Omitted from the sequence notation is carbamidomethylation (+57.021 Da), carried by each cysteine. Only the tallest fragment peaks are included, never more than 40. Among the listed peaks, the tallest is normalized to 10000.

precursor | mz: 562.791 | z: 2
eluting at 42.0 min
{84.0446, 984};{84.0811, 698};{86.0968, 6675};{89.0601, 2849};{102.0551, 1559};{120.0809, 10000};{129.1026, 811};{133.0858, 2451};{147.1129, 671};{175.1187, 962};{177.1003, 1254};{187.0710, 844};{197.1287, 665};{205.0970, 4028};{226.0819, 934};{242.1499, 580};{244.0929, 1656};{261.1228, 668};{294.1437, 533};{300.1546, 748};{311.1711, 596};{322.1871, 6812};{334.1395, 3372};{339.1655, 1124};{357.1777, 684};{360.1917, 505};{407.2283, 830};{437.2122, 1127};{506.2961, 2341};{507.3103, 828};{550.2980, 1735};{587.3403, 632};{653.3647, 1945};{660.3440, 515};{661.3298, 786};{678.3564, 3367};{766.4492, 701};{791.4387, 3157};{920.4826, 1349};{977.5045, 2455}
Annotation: {"y(1) +R": 175.12, "y(2) +F": 322.19, "y(3) +D": 437.21, "y(4) +L": 550.30, "y(5) +Q": 678.36, "y(6) +L": 791.44, "y(7) +E": 920.48, "y(8) +G": 977.50, "b(2) +FG": 205.10, "b(3) +E": 334.14, "y(5)-H2O": 660.34, "y(5)-NH3": 661.33, "a(2)": 177.10, "GE internal": 187.07, "LQ internal": 242.15, "GEL internal": 300.15, "Imm-E-H2O": 84.04, "Imm-L/I": 86.10, "Imm-E": 102.06, "Imm-F": 120.08}
Putative IDs: {"FGELQLDFR": 0.99}
Modified residues: none
Theoretical neutral mass: 1123.5662 Da
Backbone bonds with an ion: 8 of 8
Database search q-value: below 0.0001
Protein: dolichyl-diphosphooligosaccharide--protein glycotransferase (NEZAVI_LOCUS9864, A0A9P0MS63)
Residues: 666-674
Protein's organism: Nezara viridula
Apparently also in the isolation window: ENLIFPYVK, 2+, precursor 561.81. Ions: y(1) 147.11, b(2) 244.09, b(3) 357.18, y(4) 506.30, y(5) 653.36, y(6) 766.45

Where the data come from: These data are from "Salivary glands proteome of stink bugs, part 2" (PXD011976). The sample was taken from Nezara viridula. Conditions of this sample: material: salivary glands; sex and stage: mature female; extract: soluble protein extract, trypsin digest. The proteins were cleaved with trypsin. MS instrument: Q Exactive Plus.